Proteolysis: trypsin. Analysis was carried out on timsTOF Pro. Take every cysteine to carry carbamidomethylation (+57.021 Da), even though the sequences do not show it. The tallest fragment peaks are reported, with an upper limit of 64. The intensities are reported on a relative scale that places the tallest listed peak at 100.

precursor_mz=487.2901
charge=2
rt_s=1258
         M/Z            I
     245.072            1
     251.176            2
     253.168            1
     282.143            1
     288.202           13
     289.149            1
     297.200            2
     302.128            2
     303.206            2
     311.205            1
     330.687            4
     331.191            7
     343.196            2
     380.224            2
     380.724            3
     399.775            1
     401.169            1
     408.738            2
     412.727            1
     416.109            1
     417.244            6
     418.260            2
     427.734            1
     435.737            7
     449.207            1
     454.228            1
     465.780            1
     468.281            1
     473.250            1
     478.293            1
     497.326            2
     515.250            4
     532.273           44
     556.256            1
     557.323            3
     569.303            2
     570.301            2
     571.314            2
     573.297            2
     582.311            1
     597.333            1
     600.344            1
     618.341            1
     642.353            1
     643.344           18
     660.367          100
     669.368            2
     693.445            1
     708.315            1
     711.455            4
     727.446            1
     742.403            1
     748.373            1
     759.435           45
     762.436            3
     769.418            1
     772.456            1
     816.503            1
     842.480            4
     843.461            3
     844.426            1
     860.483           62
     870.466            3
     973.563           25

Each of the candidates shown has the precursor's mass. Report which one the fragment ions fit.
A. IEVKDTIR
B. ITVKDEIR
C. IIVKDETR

B.

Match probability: 99%
Annotated peaks: 288.202 = y2, 417.244 = y3, 532.273 = y4, 660.367 = y5, 330.687 = y5^2+, 759.435 = y6, 380.224 = y6^2+, 860.483 = y7, 515.250 = y4-NH3, 642.353 = y5-H2O, 643.344 = y5-NH3, 742.403 = y6-NH3, 842.480 = y7-H2O, 843.461 = y7-NH3, 973.563 = precursor, 343.196 = internal VKD